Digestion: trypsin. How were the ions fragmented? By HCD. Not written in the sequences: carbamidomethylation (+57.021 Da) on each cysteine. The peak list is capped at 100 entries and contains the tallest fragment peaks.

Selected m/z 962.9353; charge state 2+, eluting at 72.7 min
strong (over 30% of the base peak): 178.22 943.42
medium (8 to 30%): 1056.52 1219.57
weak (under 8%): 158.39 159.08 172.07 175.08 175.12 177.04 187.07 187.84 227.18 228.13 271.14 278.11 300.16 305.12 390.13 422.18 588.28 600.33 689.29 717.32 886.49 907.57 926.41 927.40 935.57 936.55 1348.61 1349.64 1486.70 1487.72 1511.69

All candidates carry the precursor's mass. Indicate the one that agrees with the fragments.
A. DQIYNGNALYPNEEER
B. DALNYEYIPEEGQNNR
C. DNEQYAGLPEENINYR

B

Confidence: 0.99
Interpreted peaks:
- 159.08: a2
- 175.12: y1
- 187.07: b2
- 228.13: internal-LN
- 278.11: internal-NY
- 300.16: b3
- 588.28: y5
- 689.29: b6-NH3
- 717.32: y6
- 926.41: y8-NH3
- 943.42: y8
- 1056.52: y9
- 1219.57: y10
- 1348.61: y11
- 1511.69: y12